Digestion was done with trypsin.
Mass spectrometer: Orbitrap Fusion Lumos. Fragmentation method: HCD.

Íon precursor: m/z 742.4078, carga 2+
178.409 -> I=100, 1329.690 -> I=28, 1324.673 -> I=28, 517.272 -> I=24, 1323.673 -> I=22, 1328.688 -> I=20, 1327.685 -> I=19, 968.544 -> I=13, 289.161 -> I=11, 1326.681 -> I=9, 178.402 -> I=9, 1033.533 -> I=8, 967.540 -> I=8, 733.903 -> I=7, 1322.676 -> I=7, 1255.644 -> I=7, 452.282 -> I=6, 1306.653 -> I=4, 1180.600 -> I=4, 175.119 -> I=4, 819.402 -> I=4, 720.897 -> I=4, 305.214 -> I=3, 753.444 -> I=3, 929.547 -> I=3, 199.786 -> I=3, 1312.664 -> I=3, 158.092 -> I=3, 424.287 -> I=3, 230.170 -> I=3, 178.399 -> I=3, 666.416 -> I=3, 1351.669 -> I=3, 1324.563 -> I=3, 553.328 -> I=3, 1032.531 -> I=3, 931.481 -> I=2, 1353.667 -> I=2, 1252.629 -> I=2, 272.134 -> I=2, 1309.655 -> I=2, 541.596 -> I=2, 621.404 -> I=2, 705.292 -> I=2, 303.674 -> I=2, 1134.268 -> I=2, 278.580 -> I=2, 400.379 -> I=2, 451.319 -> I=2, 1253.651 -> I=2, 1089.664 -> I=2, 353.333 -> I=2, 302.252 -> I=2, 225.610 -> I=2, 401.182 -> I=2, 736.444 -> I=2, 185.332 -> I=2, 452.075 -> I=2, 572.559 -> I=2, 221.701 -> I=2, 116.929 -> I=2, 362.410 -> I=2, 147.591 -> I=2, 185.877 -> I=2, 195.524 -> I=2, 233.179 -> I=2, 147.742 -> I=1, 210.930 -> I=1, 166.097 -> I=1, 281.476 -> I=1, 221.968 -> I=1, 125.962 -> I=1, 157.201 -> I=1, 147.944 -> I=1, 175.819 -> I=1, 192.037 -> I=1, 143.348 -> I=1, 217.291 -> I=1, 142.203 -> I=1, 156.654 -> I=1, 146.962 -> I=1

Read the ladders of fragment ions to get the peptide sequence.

Precursor: m/z 742.4078; charge: 2+; neutral mass: 1482.801 Da.

y ladder from the C-terminus, baseline water + proton = 19.018:
y1 175.119: +156.101 = R
y? 289.161: +114.042 = possibly N, or G + G
y? 517.272: +228.111 = perhaps D + L/I, or E + V, or M + P (order unknown)
y? 931.481: +414.209 = a stretch of undetermined residues
y? 1032.531: +101.050 = T
Difference between MH+ and the last y ion: 451.28 = F with the terminal +304.21

Take a proton (1.007) as the start and read the b series from the N-terminus:
b1 452.282: +451.275 = F with the terminal +304.21
b2 553.328: +101.046 = T
b3 666.416: +113.088 = L/I
b4 753.444: +87.028 = S
b6 967.540: +214.096 = perhaps D + V (order unknown)

Together the steps give (tmtpro)-FTLS<gap 214.096><gap 228.111><gap 114.042>R, with each open stretch written as its mass. Each L may be isoleucine.

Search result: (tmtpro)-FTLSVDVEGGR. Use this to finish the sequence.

214.096 Da is VD, whose residues add up to 214.095.
228.111 Da is VE, whose residues add up to 228.111.
114.042 Da is GG, whose residues add up to 114.043.
The peptide's calculated mass is 1482.800 Da.

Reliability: confident
Fragment matches: 517.272: y5, 289.161: y3, 967.540: b6, 452.282: b1, 175.119: y1, 305.214: whole tag, 753.444: b4, 158.092: y1-NH3, 424.287: a1, 666.416: b3, 553.328: b2, 1032.531: y10, 931.481: y9, 272.134: y3-NH3